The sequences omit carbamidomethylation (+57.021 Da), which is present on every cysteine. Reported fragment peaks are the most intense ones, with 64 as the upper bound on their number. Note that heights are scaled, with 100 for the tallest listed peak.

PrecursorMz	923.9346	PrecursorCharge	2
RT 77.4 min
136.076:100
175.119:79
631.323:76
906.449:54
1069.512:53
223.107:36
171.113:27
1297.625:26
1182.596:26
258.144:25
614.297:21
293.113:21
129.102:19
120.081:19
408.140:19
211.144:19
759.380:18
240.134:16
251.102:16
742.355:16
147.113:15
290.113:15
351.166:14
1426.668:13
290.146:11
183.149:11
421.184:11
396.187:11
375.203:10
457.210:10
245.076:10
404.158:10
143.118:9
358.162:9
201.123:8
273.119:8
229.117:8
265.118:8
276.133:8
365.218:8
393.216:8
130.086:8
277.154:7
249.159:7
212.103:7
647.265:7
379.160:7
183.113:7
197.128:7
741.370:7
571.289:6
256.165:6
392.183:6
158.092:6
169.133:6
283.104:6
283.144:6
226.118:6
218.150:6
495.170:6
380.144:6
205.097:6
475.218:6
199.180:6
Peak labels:
175.119: y1 +R
290.146: y2 +D
421.184: y3 +M
631.323: y5 +PL
759.380: y6 +Q
906.449: y7 +F
1069.512: y8 +Y
1182.596: y9 +L
1297.625: y10 +D
171.113: b2 +LG
258.144: b3 +S
158.092: y1-NH3
273.119: y2-NH3
404.158: y3-NH3
614.297: y5-NH3
741.370: y6-H2O
742.355: y6-NH3
240.134: b3-H2O
647.265: b6-H2O
143.118: a2
183.149: internal PL-CO
201.123: internal DL-CO
211.144: internal PL
223.107: internal SY-CO
226.118: internal QP
229.117: internal DL
245.076: internal ED
249.159: internal LY-CO
251.102: internal SY
265.118: internal YE-CO
276.133: internal FQ
277.154: internal LY
293.113: internal YE
358.162: internal EDL
380.144: internal SYE
392.183: internal DLY
408.140: internal YED
457.210: internal PLMD
495.170: internal SYED
120.081: immonium F
136.076: immonium Y
Peptide call: LGSYEDLYFQPLMDR
Posterior probability: 99%
Mods: none
Monoisotopic mass: 1845.8607 Da
Mass error: -3.3 ppm
Source protein: Phosphoribulokinase/uridine kinase family protein (TDE_2289, Q73KC9)
Position in protein: 173-187
Taxon: Treponema denticola
Order not fixed by the main ion series: L1-G2, Y4-E5, P11-L12

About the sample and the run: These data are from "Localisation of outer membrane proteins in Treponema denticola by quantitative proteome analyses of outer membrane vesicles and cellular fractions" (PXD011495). The specimen is from Treponema denticola ATCC 35405. Digestion of the proteins employed trypsin. These spectra were measured on Q Exactive.